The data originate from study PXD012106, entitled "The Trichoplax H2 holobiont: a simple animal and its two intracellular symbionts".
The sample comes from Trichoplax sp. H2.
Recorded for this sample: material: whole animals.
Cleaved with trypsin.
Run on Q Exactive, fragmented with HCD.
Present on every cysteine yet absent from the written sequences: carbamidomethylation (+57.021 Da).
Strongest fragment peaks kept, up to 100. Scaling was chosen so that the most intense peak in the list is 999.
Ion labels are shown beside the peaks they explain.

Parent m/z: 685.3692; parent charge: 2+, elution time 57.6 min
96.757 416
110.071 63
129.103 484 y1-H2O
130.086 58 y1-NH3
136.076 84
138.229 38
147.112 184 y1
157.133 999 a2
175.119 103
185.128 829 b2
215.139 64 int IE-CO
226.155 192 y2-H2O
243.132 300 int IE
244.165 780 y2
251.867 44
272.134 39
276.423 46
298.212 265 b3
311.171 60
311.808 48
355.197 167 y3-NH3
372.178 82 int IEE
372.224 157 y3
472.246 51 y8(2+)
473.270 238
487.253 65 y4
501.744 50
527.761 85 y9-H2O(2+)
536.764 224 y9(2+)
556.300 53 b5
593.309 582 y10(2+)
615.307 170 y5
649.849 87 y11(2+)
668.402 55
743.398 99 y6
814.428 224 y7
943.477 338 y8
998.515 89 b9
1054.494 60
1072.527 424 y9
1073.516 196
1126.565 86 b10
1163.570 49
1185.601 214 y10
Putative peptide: AIIEEAKQDQPK, 99%
Backbone bonds with an ion: 11 of 11
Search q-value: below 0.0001